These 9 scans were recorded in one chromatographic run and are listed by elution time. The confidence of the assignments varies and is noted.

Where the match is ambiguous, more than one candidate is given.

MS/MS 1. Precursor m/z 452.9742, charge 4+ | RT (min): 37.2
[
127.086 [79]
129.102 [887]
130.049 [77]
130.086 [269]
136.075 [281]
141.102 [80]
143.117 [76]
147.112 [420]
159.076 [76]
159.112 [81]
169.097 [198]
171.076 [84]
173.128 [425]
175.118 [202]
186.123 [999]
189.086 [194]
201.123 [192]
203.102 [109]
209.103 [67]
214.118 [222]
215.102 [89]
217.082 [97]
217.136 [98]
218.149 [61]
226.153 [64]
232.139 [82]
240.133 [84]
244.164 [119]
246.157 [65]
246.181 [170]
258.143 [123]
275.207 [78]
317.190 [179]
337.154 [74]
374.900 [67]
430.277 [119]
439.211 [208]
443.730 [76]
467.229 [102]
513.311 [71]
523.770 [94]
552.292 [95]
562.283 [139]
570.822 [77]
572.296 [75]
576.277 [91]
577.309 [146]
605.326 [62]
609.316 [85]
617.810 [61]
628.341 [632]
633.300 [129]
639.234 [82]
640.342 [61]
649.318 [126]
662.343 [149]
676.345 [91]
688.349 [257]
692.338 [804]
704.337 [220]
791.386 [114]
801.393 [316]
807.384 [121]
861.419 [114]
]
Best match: SKETESTGKEEEVEVK (90%)
Ion assignments: 129.10 -> y1-18 | 130.09 -> y1-17 | 147.11 -> y1 | 215.10 -> b4-17(2+) | 246.18 -> y2 | 523.77 -> y9(2+) | 617.81 -> y11(2+) | 861.42 -> y7
Probable second peptide in the scan: NVDM[Oxidation]IAAR, 2+, precursor 453.23. Ions: 175.12 -> y1 | 214.12 -> b2 | 246.16 -> y2 | 317.19 -> y3 | 430.28 -> y4 | 577.31 -> y5 | 692.34 -> y6

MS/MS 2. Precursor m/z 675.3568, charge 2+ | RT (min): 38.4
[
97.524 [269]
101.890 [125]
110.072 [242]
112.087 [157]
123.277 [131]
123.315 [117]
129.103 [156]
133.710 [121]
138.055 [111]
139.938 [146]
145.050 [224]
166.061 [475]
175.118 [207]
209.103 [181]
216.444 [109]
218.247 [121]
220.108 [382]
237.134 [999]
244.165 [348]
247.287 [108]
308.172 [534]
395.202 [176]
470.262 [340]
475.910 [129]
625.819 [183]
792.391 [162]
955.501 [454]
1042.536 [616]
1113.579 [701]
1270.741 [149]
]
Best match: VHASPVSTTPEPK (99%)
Ion assignments: 110.07 -> H immonium | 129.10 -> y1-18 | 209.10 -> HA internal | 237.13 -> b2 | 244.17 -> y2 | 308.17 -> b3 | 395.20 -> b4 | 470.26 -> y4 | 625.82 -> y12(2+) | 955.50 -> y9 | 1042.54 -> y10 | 1113.58 -> y11

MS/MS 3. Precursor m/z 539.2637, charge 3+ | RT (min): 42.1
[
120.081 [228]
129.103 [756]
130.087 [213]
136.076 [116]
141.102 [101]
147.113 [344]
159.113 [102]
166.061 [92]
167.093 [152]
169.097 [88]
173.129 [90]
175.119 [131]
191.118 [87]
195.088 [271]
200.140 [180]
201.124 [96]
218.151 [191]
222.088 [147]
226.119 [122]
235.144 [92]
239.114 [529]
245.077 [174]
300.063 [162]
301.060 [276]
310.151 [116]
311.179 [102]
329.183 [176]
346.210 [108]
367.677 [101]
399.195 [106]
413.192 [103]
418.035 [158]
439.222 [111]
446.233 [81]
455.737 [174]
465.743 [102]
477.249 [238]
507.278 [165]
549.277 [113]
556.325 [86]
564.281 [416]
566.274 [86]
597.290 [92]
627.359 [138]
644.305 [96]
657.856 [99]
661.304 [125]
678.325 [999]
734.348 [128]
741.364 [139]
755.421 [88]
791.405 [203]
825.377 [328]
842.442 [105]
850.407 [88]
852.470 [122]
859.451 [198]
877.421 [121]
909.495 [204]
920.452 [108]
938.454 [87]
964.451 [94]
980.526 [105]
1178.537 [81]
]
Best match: THAKEEEINSMQAK (99%)
Ion assignments: 129.10 -> y1-18 | 130.09 -> y1-17 | 147.11 -> y1 | 200.14 -> y2-18 | 201.12 -> y2-17 | 218.15 -> y2 | 239.11 -> b2 | 310.15 -> b3 | 329.18 -> y3-17 | 346.21 -> y3 | 413.19 -> b7(2+) | 477.25 -> y4 | 549.28 -> b5-18 | 564.28 -> y5 | 661.30 -> y6-17 | 678.33 -> y6 | 791.41 -> y7 | 825.38 -> b7 | 920.45 -> y8 | 938.45 -> b8 | 1178.54 -> y10

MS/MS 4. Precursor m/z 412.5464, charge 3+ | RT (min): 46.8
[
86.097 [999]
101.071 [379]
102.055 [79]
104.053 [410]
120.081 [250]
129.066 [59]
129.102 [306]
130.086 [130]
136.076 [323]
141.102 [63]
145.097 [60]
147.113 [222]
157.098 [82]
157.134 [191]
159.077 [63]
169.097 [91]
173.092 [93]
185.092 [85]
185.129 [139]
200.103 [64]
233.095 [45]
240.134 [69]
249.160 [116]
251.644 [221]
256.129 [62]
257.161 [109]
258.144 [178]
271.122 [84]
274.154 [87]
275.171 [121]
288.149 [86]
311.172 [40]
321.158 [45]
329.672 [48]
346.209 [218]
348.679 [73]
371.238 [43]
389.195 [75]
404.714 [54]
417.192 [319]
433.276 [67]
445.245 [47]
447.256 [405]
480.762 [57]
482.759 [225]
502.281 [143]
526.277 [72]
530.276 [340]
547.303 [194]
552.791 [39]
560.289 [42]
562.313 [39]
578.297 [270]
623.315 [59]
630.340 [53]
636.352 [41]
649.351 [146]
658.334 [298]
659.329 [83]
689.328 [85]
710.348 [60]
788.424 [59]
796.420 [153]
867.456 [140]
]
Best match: MRELQMTAQK (99%)
Ion assignments: 86.10 -> L/I immonium | 101.07 -> Q immonium | 102.06 -> E immonium | 104.05 -> M immonium | 129.10 -> y1-18 | 130.09 -> y1-17 | 145.10 -> TA-28 internal | 147.11 -> y1 | 173.09 -> TA internal | 200.10 -> AQ internal | 233.10 -> MT internal | 257.16 -> y2-18 | 258.14 -> y2-17 | 271.12 -> b2-17 | 275.17 -> y2 | 288.15 -> b2 | 321.16 -> b5-17(2+) | 329.67 -> b5(2+) | 346.21 -> y3 | 389.20 -> a3 | 417.19 -> b3 | 447.26 -> y4 | 502.28 -> a4 | 530.28 -> b4 | 552.79 -> y9(2+) | 560.29 -> y5-18 | 578.30 -> y5 | 630.34 -> a5 | 658.33 -> b5 | 689.33 -> y6-17
Probable second peptide in the scan: LASPAFSEASKK, 3+, precursor 412.56. Ions: 185.13 -> b2 | 433.28 -> y4 | 649.35 -> y6 | 796.42 -> y7 | 867.46 -> y8

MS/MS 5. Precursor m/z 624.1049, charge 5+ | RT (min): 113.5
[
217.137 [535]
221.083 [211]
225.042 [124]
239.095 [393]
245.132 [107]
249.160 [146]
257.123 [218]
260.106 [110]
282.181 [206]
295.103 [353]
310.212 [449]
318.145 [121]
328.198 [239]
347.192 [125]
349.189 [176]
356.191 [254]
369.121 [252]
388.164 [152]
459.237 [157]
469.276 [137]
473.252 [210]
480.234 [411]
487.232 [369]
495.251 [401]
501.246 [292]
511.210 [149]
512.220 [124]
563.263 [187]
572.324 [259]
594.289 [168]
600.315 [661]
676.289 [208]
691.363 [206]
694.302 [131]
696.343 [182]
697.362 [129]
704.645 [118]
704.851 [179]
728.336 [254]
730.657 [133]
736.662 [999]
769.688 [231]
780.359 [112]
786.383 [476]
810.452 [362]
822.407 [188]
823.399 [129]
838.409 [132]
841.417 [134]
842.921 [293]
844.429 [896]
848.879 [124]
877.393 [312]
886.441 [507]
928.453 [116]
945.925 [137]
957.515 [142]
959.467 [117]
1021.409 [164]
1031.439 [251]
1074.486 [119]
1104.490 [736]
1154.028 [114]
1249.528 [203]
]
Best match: IMGAAGVPLVPGYHGHEQDIDHMKSEAEK (99%)
Ion assignments: 217.14 -> a2 | 245.13 -> b2 | 257.12 -> GAAG internal | 260.11 -> MGA internal | 310.21 -> VPL internal | 318.15 -> PGY internal | 347.19 -> y3 | 473.25 -> a6 | 480.23 -> y8(2+) | 501.25 -> b6 | 563.26 -> y5 | 572.32 -> a7 | 594.29 -> y10(2+) | 600.32 -> b7 | 691.36 -> y6 | 697.36 -> b8 | 736.66 -> y19(3+) | 769.69 -> y20(3+) | 780.36 -> y13(2+) | 810.45 -> b9 | 822.41 -> y7 | 848.88 -> y14(2+) | 877.39 -> y15(2+) | 945.93 -> y16(2+) | 959.47 -> y8 | 1074.49 -> y9 | 1104.49 -> y19(2+) | 1154.03 -> y20(2+)

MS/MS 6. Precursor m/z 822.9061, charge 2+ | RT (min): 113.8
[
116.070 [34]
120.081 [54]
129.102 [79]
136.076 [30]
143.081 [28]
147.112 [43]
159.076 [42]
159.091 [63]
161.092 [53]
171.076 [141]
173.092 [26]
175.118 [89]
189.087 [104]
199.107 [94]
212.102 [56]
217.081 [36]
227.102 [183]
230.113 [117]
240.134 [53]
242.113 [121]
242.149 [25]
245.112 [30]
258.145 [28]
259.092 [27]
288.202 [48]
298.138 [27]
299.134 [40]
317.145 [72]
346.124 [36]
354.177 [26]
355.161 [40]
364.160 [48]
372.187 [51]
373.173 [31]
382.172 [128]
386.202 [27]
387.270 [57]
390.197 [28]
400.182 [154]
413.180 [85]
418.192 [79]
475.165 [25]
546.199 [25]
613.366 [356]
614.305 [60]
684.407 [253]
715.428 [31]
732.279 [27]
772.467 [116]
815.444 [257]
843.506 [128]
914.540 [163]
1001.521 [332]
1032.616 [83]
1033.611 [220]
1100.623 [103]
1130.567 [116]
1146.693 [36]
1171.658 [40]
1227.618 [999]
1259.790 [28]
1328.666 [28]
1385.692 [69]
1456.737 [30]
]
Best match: STAGTPEWMAPEVLR (99%)
Ion assignments: 159.08 -> GT internal | 159.09 -> W immonium | 161.09 -> a2 | 171.08 -> b2-18 | 173.09 -> TA internal | 175.12 -> y1 | 189.09 -> b2 | 199.11 -> TP internal | 212.10 -> TAG-18 internal | 227.10 -> PE internal | 230.11 -> TAG internal | 242.11 -> b3-18 | 288.20 -> y2 | 298.14 -> APE internal | 299.13 -> b4-18 | 317.15 -> b4 | 387.27 -> y3 | 390.20 -> a5 | 400.18 -> b5-18 | 413.18 -> PEW internal | 418.19 -> b5 | 613.37 -> y5 | 684.41 -> y6 | 815.44 -> y7 | 1001.52 -> y8 | 1130.57 -> y9 | 1227.62 -> y10 | 1328.67 -> y11 | 1385.69 -> y12 | 1456.74 -> y13
Probable second peptide in the scan: SEEEAWAAGGSGILLR, 2+, precursor 823.41. Ions: 217.08 -> b2 | 346.12 -> b3 | 475.17 -> b4 | 732.28 -> b6 | 772.47 -> y8 | 843.51 -> y9 | 914.54 -> y10 | 1100.62 -> y11 | 1171.66 -> y12

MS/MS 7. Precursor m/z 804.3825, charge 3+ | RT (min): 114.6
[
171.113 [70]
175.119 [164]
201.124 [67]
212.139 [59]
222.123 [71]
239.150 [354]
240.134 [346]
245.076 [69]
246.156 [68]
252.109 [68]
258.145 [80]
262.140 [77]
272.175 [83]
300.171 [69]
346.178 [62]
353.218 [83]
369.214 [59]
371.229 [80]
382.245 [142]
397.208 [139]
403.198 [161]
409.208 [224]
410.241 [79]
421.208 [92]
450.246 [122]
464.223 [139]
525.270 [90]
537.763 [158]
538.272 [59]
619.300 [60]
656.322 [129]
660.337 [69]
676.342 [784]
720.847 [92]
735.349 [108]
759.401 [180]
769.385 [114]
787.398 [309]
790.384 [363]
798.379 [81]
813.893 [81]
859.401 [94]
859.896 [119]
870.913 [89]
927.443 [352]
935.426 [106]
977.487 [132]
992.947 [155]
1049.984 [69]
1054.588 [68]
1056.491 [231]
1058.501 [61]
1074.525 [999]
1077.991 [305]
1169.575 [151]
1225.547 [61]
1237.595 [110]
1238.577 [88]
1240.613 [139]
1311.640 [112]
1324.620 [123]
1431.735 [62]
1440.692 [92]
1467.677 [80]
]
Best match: QKGIDENWEAALEHNPEGFAR (99%)
Ion assignments: 171.11 -> GI internal | 175.12 -> y1 | 239.15 -> b2-18 | 240.13 -> b2-17 | 245.08 -> DE internal | 246.16 -> y2 | 252.11 -> HN internal | 410.24 -> b4-17 | 450.25 -> y4 | 464.22 -> y8(2+) | 525.27 -> b5-17 | 656.32 -> y12(2+) | 676.34 -> y6 | 720.85 -> y13(2+) | 790.38 -> y7 | 798.38 -> parent-18(3+) | 813.89 -> y14(2+) | 859.40 -> b15-18(2+) | 859.90 -> b15-17(2+) | 870.91 -> y15(2+) | 927.44 -> y8 | 935.43 -> y16(2+) | 992.95 -> y17(2+) | 1056.49 -> y9 | 1077.99 -> y19(2+) | 1169.58 -> y10 | 1225.55 -> b11-17 | 1240.61 -> y11 | 1311.64 -> y12 | 1440.69 -> y13 | 1467.68 -> b13-17

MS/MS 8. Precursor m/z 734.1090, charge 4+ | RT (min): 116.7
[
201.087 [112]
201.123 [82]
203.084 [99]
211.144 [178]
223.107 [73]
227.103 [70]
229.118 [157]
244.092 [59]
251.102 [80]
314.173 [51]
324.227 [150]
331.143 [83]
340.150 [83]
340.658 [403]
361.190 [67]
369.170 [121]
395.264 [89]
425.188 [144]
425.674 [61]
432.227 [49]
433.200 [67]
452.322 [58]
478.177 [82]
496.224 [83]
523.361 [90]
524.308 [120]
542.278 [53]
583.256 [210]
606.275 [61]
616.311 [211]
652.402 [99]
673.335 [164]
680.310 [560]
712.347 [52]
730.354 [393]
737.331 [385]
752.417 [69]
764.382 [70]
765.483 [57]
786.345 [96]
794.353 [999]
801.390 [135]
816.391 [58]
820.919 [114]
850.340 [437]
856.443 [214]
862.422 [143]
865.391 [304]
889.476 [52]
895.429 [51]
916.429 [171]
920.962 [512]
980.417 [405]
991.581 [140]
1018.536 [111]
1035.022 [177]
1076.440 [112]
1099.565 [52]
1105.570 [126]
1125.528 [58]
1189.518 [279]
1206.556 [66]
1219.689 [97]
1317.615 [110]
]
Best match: MAQM[Oxidation]KEDPELKPILAEIDAGGPSAMM[Oxidation]K (60%); alternatively MAQM[Oxidation]KEDPELKPILAEIDAGGPSAM[Oxidation]MK (35%)
Positional isomers that this scan does not fully resolve.
Ion assignments, taking the likeliest candidate: 201.09 -> AE internal | 201.12 -> ID-28 internal | 203.08 -> b2 | 211.14 -> PI internal | 227.10 -> PE internal | 229.12 -> ID internal | 244.09 -> DAG internal | 314.17 -> LAE internal | 324.23 -> PIL internal | 331.14 -> b3 | 340.66 -> y6(2+) | 361.19 -> y3-64 | 369.17 -> y7(2+) | 395.26 -> PILA internal | 425.19 -> y3 | 425.67 -> b7(2+) | 432.23 -> y4-64 | 433.20 -> y9(2+) | 452.32 -> LKPI internal | 478.18 -> b4 | 496.22 -> y4 | 524.31 -> PILAE internal | 542.28 -> b5-64 | 583.26 -> y5 | 606.28 -> b5 | 616.31 -> y6-64 | 673.34 -> y7-64 | 680.31 -> y6 | 730.35 -> y8-64 | 737.33 -> y7 | 764.38 -> b13(2+) | 786.35 -> b7-64 | 794.35 -> y8 | 801.39 -> y9-64 | 820.92 -> b14(2+) | 850.34 -> b7 | 856.44 -> b15(2+) | 865.39 -> y9 | 920.96 -> b16(2+) | 980.42 -> y10 | 1035.02 -> b18(2+) | 1076.44 -> b9 | 1125.53 -> b10-64 | 1189.52 -> b10 | 1317.62 -> b11

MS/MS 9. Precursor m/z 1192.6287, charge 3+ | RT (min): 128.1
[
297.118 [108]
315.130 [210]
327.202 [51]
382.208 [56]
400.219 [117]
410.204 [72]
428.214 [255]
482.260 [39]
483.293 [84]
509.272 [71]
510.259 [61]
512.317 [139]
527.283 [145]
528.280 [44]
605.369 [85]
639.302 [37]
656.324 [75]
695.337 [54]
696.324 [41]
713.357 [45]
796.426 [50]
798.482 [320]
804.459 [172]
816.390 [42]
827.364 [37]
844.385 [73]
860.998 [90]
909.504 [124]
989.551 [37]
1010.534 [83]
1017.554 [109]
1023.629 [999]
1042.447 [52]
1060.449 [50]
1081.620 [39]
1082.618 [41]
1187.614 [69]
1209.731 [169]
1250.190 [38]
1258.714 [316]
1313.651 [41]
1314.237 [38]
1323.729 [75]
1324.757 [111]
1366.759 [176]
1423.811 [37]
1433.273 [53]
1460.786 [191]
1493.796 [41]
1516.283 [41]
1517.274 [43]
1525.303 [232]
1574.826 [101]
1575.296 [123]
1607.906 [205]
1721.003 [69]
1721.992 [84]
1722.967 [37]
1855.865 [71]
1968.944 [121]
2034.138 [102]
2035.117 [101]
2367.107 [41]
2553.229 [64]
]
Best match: EANLVEGMSEPSGLKPTDLPSVDSVPKPSIIVNR (90%)
Ion assignments: 297.12 -> b3-18 | 315.13 -> b3 | 327.20 -> NLV internal | 400.22 -> a4 | 410.20 -> b4-18 | 428.21 -> b4 | 483.29 -> PSGLK internal | 509.27 -> b5-18 | 510.26 -> b5-17 | 512.32 -> y9(2+) | 527.28 -> b5 | 605.37 -> y11(2+) | 639.30 -> b6-17 | 656.32 -> b6 | 695.34 -> b7-18 | 696.32 -> b7-17 | 713.36 -> b7 | 798.48 -> y7 | 804.46 -> y15(2+) | 816.39 -> a8 | 827.36 -> b8-17 | 844.39 -> b8 | 861.00 -> y16(2+) | 909.50 -> y17-18(2+) | 1017.55 -> y19(2+) | 1023.63 -> y9 | 1042.45 -> b10-18 | 1060.45 -> b10 | 1081.62 -> y20(2+) | 1209.73 -> y11 | 1250.19 -> y24-17(2+) | 1258.71 -> y24(2+) | 1314.24 -> y25-18(2+) | 1324.76 -> y12 | 1366.76 -> y26(2+) | 1423.81 -> y13 | 1460.79 -> y28(2+) | 1516.28 -> y29-18(2+) | 1525.30 -> y29(2+) | 1574.83 -> y30(2+) | 1607.91 -> y15 | 1721.00 -> y16 | 1721.99 -> y16+i | 1855.87 -> b18 | 1968.94 -> b19 | 2034.14 -> y19 | 2367.11 -> b23 | 2553.23 -> b25

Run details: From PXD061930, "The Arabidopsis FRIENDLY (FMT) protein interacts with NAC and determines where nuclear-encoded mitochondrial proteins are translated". The origin of the sample is Arabidopsis thaliana. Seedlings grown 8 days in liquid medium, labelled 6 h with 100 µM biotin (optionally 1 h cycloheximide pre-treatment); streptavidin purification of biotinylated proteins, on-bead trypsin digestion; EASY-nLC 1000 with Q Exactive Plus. Sample details: material: seedlings; time: 8 days growth, 6 h biotin labelling; medium: liquid medium; extract: streptavidin-purified biotinylated proteins, on-bead trypsin digest. Peptides were produced with trypsin as the protease. Recorded on Q Exactive Plus.